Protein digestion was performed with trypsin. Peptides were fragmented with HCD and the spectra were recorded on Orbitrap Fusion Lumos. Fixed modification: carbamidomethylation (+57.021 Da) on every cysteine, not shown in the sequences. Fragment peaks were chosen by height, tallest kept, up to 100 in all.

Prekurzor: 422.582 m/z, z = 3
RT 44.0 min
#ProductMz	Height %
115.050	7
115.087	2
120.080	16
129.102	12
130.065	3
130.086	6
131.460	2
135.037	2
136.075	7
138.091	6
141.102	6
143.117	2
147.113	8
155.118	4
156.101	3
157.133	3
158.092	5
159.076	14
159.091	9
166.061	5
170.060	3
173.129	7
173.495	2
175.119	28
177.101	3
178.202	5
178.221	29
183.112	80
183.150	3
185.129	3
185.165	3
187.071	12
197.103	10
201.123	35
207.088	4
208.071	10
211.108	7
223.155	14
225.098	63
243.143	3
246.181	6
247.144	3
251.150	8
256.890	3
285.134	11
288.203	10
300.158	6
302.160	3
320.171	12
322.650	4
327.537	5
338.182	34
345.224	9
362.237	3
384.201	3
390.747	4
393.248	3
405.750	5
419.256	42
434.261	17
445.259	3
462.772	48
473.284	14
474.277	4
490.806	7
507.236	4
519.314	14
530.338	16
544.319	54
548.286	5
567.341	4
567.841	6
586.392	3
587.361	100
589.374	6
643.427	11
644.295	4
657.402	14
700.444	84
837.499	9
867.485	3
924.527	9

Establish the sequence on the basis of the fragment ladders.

The precursor has m/z 422.582 and charge 3+, which gives a neutral mass of 1264.724 Da.

The y-ion series, read from the C-terminus, with a start of 19.018 (water plus a proton):
y1 175.119: +156.101 = R
y2 288.203: +113.084 = L/I
y ion 530.338: +242.135 = a gap (could be E + L/I, or K + N, in either order)
y ion 587.361: +57.023 = G
y ion 700.444: +113.083 = L/I
y ion 837.499: +137.055 = H
y ion 924.527: +87.028 = S
From the last y ion up to MH+: 341.20 = an unassigned stretch

Together the steps give (341.20 Da)SHLG(242.135 Da)LR, with each open stretch written as its mass. L is written for L/I.

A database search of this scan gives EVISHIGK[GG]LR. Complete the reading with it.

341.20 = EVI (calculated 341.195)
242.135 = K[GG] (calculated 242.138)
Calculated mass 1264.725 Da; observed 1264.724 Da.

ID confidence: very strong
Matched peaks: 158.092 y1-NH3, 175.119 y1, 201.123 a2, 211.108 b2-H2O, 288.203 y2, 320.171 int. ISH-H2O, 338.182 int. ISH, 419.256 y6^2, 462.772 y7^2, 519.314 y8^2, 530.338 y3, 548.286 b5-H2O, 587.361 y4, 700.444 y5, 837.499 y6, 924.527 y7